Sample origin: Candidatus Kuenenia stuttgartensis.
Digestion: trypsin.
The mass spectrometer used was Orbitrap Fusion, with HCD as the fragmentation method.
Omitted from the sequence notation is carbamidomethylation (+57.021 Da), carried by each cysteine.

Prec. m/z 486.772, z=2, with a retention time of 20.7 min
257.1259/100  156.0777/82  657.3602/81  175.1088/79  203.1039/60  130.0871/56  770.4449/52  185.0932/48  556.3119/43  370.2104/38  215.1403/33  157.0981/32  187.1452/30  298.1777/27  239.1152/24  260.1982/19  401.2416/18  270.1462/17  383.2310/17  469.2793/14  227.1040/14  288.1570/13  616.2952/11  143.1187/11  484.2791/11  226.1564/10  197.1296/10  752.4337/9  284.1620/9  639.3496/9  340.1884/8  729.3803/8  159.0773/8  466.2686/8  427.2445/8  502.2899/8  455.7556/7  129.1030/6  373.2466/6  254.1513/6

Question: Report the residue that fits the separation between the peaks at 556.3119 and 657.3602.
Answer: The step is 101.0483; threonine (T) has residue mass 101.0477 and matches it.

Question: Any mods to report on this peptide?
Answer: No, there is none to report.

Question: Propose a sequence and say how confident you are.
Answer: TTLTSVITH 99%

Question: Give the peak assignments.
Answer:
- 257.13: y2
- 156.08: y1
- 657.36: y6
- 175.11: a2
- 203.10: b2
- 770.44: y7
- 185.09: b2-H2O
- 556.31: y5
- 370.21: y3
- 215.14: int(TL)
- 187.15: int(TL-CO)
- 298.18: b3-H2O
- 239.12: y2-H2O
- 401.24: int(LTSV)
- 270.15: int(TSV-H2O)
- 469.28: y4
- 288.16: int(TSV)
- 197.13: int(TL-H2O)
- 752.43: y7-H2O
- 639.35: y6-H2O
- 427.24: y8-H2O^2

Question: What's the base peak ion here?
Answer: Peak m/z 257.1259 -> y2: the last 2 residues (TH), charge 1+.

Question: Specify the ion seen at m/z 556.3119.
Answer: At m/z 556.3119: y5, corresponding to the last 5 residues (SVITH), charge 1+.